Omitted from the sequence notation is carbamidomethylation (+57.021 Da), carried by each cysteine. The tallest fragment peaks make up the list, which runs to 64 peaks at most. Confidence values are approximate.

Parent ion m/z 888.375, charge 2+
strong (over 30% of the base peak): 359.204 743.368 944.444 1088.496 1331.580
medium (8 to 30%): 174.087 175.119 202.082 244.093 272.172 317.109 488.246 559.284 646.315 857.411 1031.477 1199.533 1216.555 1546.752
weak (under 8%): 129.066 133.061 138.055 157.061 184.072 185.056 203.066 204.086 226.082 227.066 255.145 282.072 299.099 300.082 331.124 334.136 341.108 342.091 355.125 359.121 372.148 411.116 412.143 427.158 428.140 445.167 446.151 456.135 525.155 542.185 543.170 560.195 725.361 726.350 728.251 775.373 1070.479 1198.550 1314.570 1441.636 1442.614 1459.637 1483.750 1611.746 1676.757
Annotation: 175.119 (y1), 272.172 (y2), 359.204 (y3), 488.246 (y4), 559.284 (y5), 646.315 (y6), 743.368 (y7), 857.411 (y8), 944.444 (y9), 1031.477 (y10), 1088.496 (y11), 1216.555 (y12), 1331.580 (y13), 1459.637 (y14), 202.082 (b2), 317.109 (b3), 445.167 (b4), 560.195 (b5), 255.145 (y2-NH3), 725.361 (y7-H2O), 1070.479 (y11-H2O), 1198.550 (y12-H2O), 1199.533 (y12-NH3), 1441.636 (y14-H2O), 1442.614 (y14-NH3), 184.072 (b2-H2O), 185.056 (b2-NH3), 299.099 (b3-H2O), 300.082 (b3-NH3), 427.158 (b4-H2O), 428.140 (b4-NH3), 542.185 (b5-H2O), 543.170 (b5-NH3), 728.251 (b7-NH3), 174.087 (a2), 203.066 (internal SD), 244.093 (internal DQ), 331.124 (internal SDQ), 359.121 (internal DQD), 446.151 (internal SDQD)
Candidate sequences:
#1 NSDQDQGSSNPSAESPR - 99%
Formula: C67H106N24O33; Matched intensity: 86%; Backbone bonds with an ion: 15 of 16; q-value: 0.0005; Precursor neutral mass: 1774.735 Da; Residues the ladder does not order: N1-S2

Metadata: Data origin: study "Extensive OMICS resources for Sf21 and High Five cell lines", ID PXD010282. Organisms in this study: Spodoptera frugiperda and Trichoplusia ni. Conditions of this sample: strain: Sf21; material: cells; extract: tryptic peptides, high pH reversed-phase prefractionated; method: MaxQuant Andromeda peak list, HCD FTMS. Digest: trypsin. Fragments with a clear isotope pattern were recalculated as singly charged ions.